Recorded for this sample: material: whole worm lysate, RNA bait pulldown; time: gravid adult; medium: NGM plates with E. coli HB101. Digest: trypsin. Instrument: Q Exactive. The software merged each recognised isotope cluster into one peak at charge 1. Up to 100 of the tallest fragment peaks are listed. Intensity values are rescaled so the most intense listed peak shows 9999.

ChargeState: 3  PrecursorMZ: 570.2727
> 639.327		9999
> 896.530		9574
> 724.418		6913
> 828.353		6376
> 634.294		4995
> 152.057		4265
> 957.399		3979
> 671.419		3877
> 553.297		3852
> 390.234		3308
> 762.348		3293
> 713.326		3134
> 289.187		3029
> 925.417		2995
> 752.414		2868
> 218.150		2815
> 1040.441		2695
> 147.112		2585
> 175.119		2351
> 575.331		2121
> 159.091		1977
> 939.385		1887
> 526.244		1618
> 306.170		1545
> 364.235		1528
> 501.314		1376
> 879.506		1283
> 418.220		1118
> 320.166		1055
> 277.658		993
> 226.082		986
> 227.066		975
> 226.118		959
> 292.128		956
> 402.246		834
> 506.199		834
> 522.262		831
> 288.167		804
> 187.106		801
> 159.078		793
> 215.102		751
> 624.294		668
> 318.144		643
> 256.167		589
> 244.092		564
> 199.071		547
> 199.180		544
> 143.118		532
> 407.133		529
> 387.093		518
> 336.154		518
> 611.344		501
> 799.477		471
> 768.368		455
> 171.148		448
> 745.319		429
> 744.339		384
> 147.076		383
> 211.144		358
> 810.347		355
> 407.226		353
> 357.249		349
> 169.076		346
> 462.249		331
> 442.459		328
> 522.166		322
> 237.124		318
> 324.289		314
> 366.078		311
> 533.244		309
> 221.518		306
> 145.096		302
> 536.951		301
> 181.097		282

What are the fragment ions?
[(145.096, "y3(2+)"), (147.112, "y1"), (187.106, "y4-NH3(2+)"), (199.180, "a2"), (218.150, "y2"), (289.187, "y3"), (318.144, "YTA-H2O internal"), (320.166, "b6(2+)"), (336.154, "YTA internal"), (364.235, "b3"), (390.234, "y4"), (553.297, "y5"), (575.331, "b6-CH4SO"), (639.327, "b6"), (713.326, "y6"), (724.418, "a7"), (752.414, "b7"), (810.347, "y7-H2O"), (828.353, "y7"), (939.385, "y8-H2O"), (957.399, "y8")]

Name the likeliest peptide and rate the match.
LLHM[+15.9949]AGIEDC[+57.0215]YTAAK
Est. probability: 0.99

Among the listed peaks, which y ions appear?
y1, y2, y3, y4, y5, y6, y7 and y8.

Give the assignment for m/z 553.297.
m/z 553.297 corresponds to y5, i.e. the last 5 residues (YTAAK), charge 1+.

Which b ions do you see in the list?
b3, b6 and b7.